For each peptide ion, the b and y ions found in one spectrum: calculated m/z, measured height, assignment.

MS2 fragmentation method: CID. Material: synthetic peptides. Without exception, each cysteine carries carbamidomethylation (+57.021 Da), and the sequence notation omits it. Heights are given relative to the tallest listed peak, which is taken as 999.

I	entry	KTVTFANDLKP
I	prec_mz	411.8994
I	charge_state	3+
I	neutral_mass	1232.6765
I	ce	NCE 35
#mz|RelativeIntensity|annotation
116.071|15|y(1)
165.113|4|b(3)^2
179.128|7|y(3)^2
215.637|27|b(4)^2
230.150|45|b(2)
236.642|34|y(4)^2
244.166|126|y(2)
293.663|358|y(5)^2
324.689|482|b(6)^2
329.182|318|y(6)^2
329.218|318|b(3)
357.250|238|y(3)
381.711|196|b(7)^2
402.716|626|y(7)^2
430.266|155|b(4)
439.224|213|b(8)^2
453.240|70|y(8)^2
472.277|257|y(4)
495.766|104|b(9)^2
502.774|62|y(9)^2
553.298|61|y(10)^2
559.814|999|b(10)^2
577.334|459|b(5)
586.320|393|y(5)
648.372|229|b(6)
657.357|104|y(6)
762.414|16|b(7)
804.425|11|y(7)
877.441|22|b(8)
990.525|177|b(9)
1004.541|1|y(9)
//

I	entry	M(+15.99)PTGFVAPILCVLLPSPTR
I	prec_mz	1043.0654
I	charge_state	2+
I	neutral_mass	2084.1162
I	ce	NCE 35
#mz|RelativeIntensity|annotation
346.143|4|b(3)
373.219|12|y(3)
403.165|13|b(4)
460.251|9|y(4)
550.233|40|b(5)
557.304|346|y(5)
578.331|2|y(10)^2
649.301|106|b(6)
670.388|198|y(6)
683.400|19|y(12)^2
718.918|18|y(13)^2
720.339|157|b(7)
768.453|1|y(14)^2
783.472|103|y(7)
817.391|5|b(8)
841.987|8|y(15)^2
870.497|17|y(16)^2
882.541|57|y(8)
921.021|21|y(17)^2
930.475|31|b(9)
969.548|11|y(18)^2
1043.559|1|b(10)
1155.655|96|y(10)
1203.590|26|b(11)
1268.740|22|y(11)
1302.658|40|b(12)
1365.792|999|y(12)
1415.743|104|b(13)
1436.829|579|y(13)
1528.827|205|b(14)
1535.898|214|y(14)
1625.879|6|b(15)
1682.966|36|y(15)
1712.911|12|b(16)
1739.988|87|y(16)
1841.035|18|y(17)
1911.012|5|b(18)
//

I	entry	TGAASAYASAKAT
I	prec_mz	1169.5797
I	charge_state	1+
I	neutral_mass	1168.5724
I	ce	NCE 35
#mz|RelativeIntensity|annotation
388.183|2|b(5)
390.235|4|y(4)
459.220|16|b(6)
477.267|23|y(5)
548.304|35|y(6)
622.283|39|b(7)
693.320|66|b(8)
711.367|55|y(7)
780.352|43|b(9)
782.404|25|y(8)
851.389|111|b(10)
869.436|30|y(9)
940.473|18|y(10)
979.484|141|b(11)
1011.511|18|y(11)
1050.521|999|b(12)
1068.532|25|y(12)
//

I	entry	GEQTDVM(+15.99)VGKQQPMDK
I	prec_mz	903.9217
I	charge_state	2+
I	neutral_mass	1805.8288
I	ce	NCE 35
#mz|RelativeIntensity|annotation
262.140|99|y(2)
315.130|157|b(3)
490.233|668|y(4)
515.771|36|y(9)^2
531.205|183|b(5)
531.250|183|b(10)^2
589.289|90|y(10)^2
595.280|44|b(11)^2
618.292|137|y(5)
630.273|247|b(6)
638.823|541|y(11)^2
659.309|108|b(12)^2
696.336|64|y(12)^2
707.835|113|b(13)^2
746.350|453|y(6)
746.860|453|y(13)^2
773.355|59|b(14)^2
777.308|133|b(7)
810.890|265|y(14)^2
830.869|153|b(15)^2
874.445|355|y(7)
875.411|656|y(15)^2
876.377|538|b(8)
931.467|670|y(8)
933.398|25|b(9)
1030.535|242|y(9)
1061.493|147|b(10)
1177.570|294|y(10)
1189.552|155|b(11)
1276.639|305|y(11)
1317.610|999|b(12)
1414.663|55|b(13)
1492.713|111|y(13)
1545.704|79|b(14)
1660.731|32|b(15)
//

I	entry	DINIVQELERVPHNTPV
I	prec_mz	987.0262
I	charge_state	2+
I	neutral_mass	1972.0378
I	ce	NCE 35
#mz|RelativeIntensity|annotation
316.187|9|y(3)
343.161|38|b(3)
430.230|16|y(4)
456.245|49|b(4)
460.259|17|y(8)^2
555.314|36|b(5)
567.289|79|y(5)
581.322|19|y(10)^2
605.825|26|b(10)^2
655.359|31|b(11)^2
664.341|392|y(6)
683.372|26|b(6)
759.407|59|y(13)^2
763.410|107|y(7)
772.415|469|b(13)^2
812.415|61|b(7)
815.949|95|y(14)^2
829.436|413|b(14)^2
879.960|539|b(15)^2
919.511|168|y(8)
925.499|68|b(8)
928.487|185|b(16)^2
929.513|229|y(16)^2
1048.553|54|y(9)
1054.542|33|b(9)
1161.637|36|y(10)
1210.643|206|b(10)
1290.680|56|y(11)
1309.711|999|b(11)
1406.764|31|b(12)
1418.739|51|y(12)
1517.807|35|y(13)
1543.823|51|b(13)
1630.891|2|y(14)
1657.866|18|b(14)
1758.913|4|b(15)
//

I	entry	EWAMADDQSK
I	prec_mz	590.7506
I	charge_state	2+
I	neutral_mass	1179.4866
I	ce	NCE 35
#mz|RelativeIntensity|annotation
234.145|54|y(2)
296.632|8|y(5)^2
316.129|36|b(2)
332.151|4|y(6)^2
362.203|18|y(3)
387.166|34|b(3)
397.671|22|y(7)^2
433.190|97|y(8)^2
477.230|154|y(4)
518.207|171|b(4)
526.229|274|y(9)^2
592.257|9|y(5)
663.294|999|y(6)
704.271|13|b(6)
794.335|296|y(7)
819.298|4|b(7)
865.372|261|y(8)
947.356|11|b(8)
1034.388|138|b(9)
1051.451|8|y(9)
//

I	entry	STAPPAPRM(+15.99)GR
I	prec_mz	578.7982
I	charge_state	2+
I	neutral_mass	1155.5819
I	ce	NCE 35
#mz|RelativeIntensity|annotation
175.119|32|y(1)
189.087|11|b(2)
232.140|33|y(2)
260.124|13|b(3)
316.668|26|y(5)^2
352.187|9|y(6)^2
357.177|35|b(4)
379.176|19|y(3)
389.714|13|b(8)^2
449.240|999|y(8)^2
454.230|41|b(5)
463.232|16|b(9)^2
484.758|129|y(9)^2
491.742|6|b(10)^2
525.267|62|b(6)
535.277|37|y(4)
535.282|37|y(10)^2
622.320|31|b(7)
632.330|67|y(5)
703.367|22|y(6)
778.421|59|b(8)
800.420|56|y(7)
897.472|42|y(8)
925.456|13|b(9)
968.509|4|y(9)
982.477|45|b(10)
//

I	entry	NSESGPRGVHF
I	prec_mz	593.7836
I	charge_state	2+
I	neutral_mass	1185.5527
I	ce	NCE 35
#mz|RelativeIntensity|annotation
202.082|24|b(2)
303.145|185|y(2)
308.172|3|y(5)^2
331.125|23|b(3)
385.209|18|y(7)^2
393.180|30|b(8)^2
402.214|13|y(3)
418.157|29|b(4)
428.725|87|y(8)^2
459.235|51|y(4)
475.178|7|b(5)
493.246|185|y(9)^2
511.244|999|b(10)^2
536.762|93|y(10)^2
572.231|180|b(6)
615.336|15|y(5)
712.389|50|y(6)
728.332|41|b(7)
769.410|113|y(7)
785.354|16|b(8)
856.442|187|y(8)
884.422|425|b(9)
985.485|31|y(9)
1021.481|63|b(10)
1072.517|4|y(10)
//

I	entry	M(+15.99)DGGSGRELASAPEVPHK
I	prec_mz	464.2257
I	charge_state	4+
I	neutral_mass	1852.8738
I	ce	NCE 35
#mz|RelativeIntensity|annotation
147.113|30|y(1)
160.769|3|y(4)^3
191.116|26|y(3)^2
236.134|12|y(6)^3
240.650|114|y(4)^2
259.813|12|y(7)^3
263.070|112|b(2)
284.172|39|y(2)
288.824|22|y(8)^3
305.171|11|y(5)^2
320.091|29|b(3)
339.137|7|b(7)^2
350.198|71|y(10)^3
353.698|999|y(6)^2
377.113|87|b(4)
381.224|307|y(3)
389.216|101|y(7)^2
393.212|22|y(11)^3
403.659|33|b(8)^2
432.732|345|y(8)^2
445.246|159|y(12)^3
468.251|37|y(9)^2
480.293|102|y(4)
493.263|86|y(14)^3
495.719|113|b(10)^2
512.271|83|y(15)^3
521.166|132|b(6)
531.278|503|y(16)^3
539.235|269|b(11)^2
569.620|195|y(17)^3
569.930|195|b(17)^3
574.754|174|b(12)^2
589.314|71|y(11)^2
609.336|126|y(5)
623.280|72|b(13)^2
667.365|28|y(12)^2
677.267|13|b(7)
687.801|99|b(14)^2
706.388|493|y(6)
737.336|30|b(15)^2
739.392|6|y(14)^2
777.425|20|y(7)
796.413|8|y(16)^2
806.310|9|b(8)
864.457|9|y(8)
919.394|9|b(9)
935.495|8|y(9)
990.431|20|b(10)
1077.463|8|b(11)
1148.500|33|b(12)
//

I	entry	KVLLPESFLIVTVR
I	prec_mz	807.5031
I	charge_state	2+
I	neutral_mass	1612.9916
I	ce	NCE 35
#mz|RelativeIntensity|annotation
228.171|2|b(2)
274.187|4|y(2)
341.255|23|b(3)
375.235|21|y(3)
424.274|3|y(7)^2
454.339|197|b(4)
457.771|1|b(8)^2
467.790|1|y(8)^2
474.303|29|y(4)
551.392|3|b(5)
570.855|1|b(10)^2
580.837|57|y(10)^2
587.388|26|y(5)
637.379|18|y(11)^2
670.913|2|b(12)^2
680.434|17|b(6)
693.921|3|y(12)^2
700.472|26|y(6)
743.456|10|y(13)^2
767.466|11|b(7)
847.540|26|y(7)
914.535|11|b(8)
934.572|49|y(8)
1027.619|14|b(9)
1063.615|21|y(9)
1140.703|18|b(10)
1160.667|999|y(10)
1239.771|19|b(11)
1273.751|112|y(11)
1340.819|2|b(12)
1386.836|114|y(12)
1439.887|7|b(13)
1485.904|27|y(13)
//

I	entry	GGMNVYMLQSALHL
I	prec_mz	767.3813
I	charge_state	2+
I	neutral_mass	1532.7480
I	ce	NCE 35
#mz|RelativeIntensity|annotation
246.091|9|b(3)
269.161|61|y(2)
360.134|38|b(4)
382.245|52|y(3)
391.232|14|y(7)^2
453.282|141|y(4)
456.752|5|y(8)^2
459.202|219|b(5)
538.284|31|y(9)^2
540.314|339|y(5)
622.265|119|b(6)
644.840|168|y(11)^2
668.373|343|y(6)
701.834|621|b(13)^2
710.360|153|y(12)^2
753.306|112|b(7)
781.457|276|y(7)
866.390|236|b(8)
912.497|351|y(8)
994.448|213|b(9)
1075.560|999|y(9)
1081.480|133|b(10)
1152.518|56|b(11)
1174.629|102|y(10)
1265.602|81|b(12)
1288.672|38|y(11)
1402.661|11|b(13)
//

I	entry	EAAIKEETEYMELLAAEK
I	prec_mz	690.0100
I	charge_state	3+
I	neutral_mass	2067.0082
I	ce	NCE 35
#mz|RelativeIntensity|annotation
201.087|7|b(2)
266.160|3|y(5)^2
272.124|27|b(3)
276.155|84|y(2)
321.676|3|b(6)^2
322.703|4|y(6)^2
347.193|348|y(3)
385.208|45|b(4)
386.198|7|b(7)^2
387.224|25|y(7)^2
418.230|999|y(4)
452.744|169|y(8)^2
501.243|47|b(9)^2
513.303|39|b(5)
531.314|614|y(5)
534.276|255|y(9)^2
582.775|186|b(10)^2
642.346|23|b(6)
644.398|486|y(6)
648.295|210|b(11)^2
649.321|105|y(11)^2
712.816|209|b(12)^2
713.842|281|y(12)^2
769.358|650|b(13)^2
771.388|53|b(7)
773.440|780|y(7)
778.363|11|y(13)^2
825.900|635|b(14)^2
842.411|157|y(14)^2
861.419|412|b(15)^2
872.436|37|b(8)
896.937|194|b(16)^2
898.953|92|y(15)^2
904.481|379|y(8)
934.471|190|y(16)^2
961.459|189|b(17)^2
969.990|21|y(17)^2
1001.479|155|b(9)
1067.544|152|y(9)
1164.542|131|b(10)
1196.587|10|y(10)
1295.582|25|b(11)
1297.634|7|y(11)
1424.625|11|b(12)
1426.677|2|y(12)
1537.709|5|b(13)
1796.899|1|y(15)
//

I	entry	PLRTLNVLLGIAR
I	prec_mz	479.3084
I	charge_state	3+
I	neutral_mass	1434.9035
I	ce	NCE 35
#mz|RelativeIntensity|annotation
175.119|5|y(1)
180.124|1|y(3)^2
184.126|1|b(3)^2
211.144|7|b(2)
246.156|39|y(2)
265.176|71|y(5)^2
321.719|69|y(6)^2
348.214|108|b(6)^2
359.240|108|y(3)
367.245|30|b(3)
371.253|16|y(7)^2
397.748|662|b(7)^2
416.262|999|y(4)
428.274|24|y(8)^2
454.290|596|b(8)^2
468.293|23|b(4)
484.816|3|y(9)^2
510.832|604|b(9)^2
529.346|733|y(5)
535.340|2|y(10)^2
539.343|62|b(10)^2
581.377|40|b(5)
595.885|20|b(11)^2
613.391|53|y(11)^2
631.403|14|b(12)^2
642.430|160|y(6)
669.933|24|y(12)^2
695.420|77|b(6)
741.498|25|y(7)
794.488|212|b(7)
855.541|4|y(8)
907.572|144|b(8)
1077.678|5|b(10)
//

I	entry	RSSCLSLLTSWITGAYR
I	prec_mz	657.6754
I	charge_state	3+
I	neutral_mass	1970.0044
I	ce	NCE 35
#mz|RelativeIntensity|annotation
205.113|9|y(3)^2
244.140|64|b(2)
246.105|26|b(4)^2
284.148|69|y(5)^2
331.172|37|b(3)
338.182|216|y(2)
346.163|15|b(6)^2
402.705|29|b(7)^2
409.219|152|y(3)
433.730|72|y(7)^2
459.247|131|b(8)^2
466.241|883|y(4)
477.246|32|y(8)^2
491.203|24|b(4)
509.771|274|b(9)^2
553.287|114|b(10)^2
567.289|999|y(5)
584.311|99|y(10)^2
604.287|154|b(5)
646.327|893|b(11)^2
680.373|489|y(6)
691.319|54|b(6)
702.869|422|b(12)^2
753.393|481|b(13)^2
781.903|182|b(14)^2
804.403|128|b(7)
817.422|416|b(15)^2
820.927|67|y(14)^2
864.443|161|y(15)^2
866.452|211|y(7)
898.954|120|b(16)^2
917.487|82|b(8)
953.484|122|y(8)
1018.535|34|b(9)
1054.532|86|y(9)
1105.567|30|b(10)
1167.616|53|y(10)
1291.646|28|b(11)
1505.778|4|b(13)
//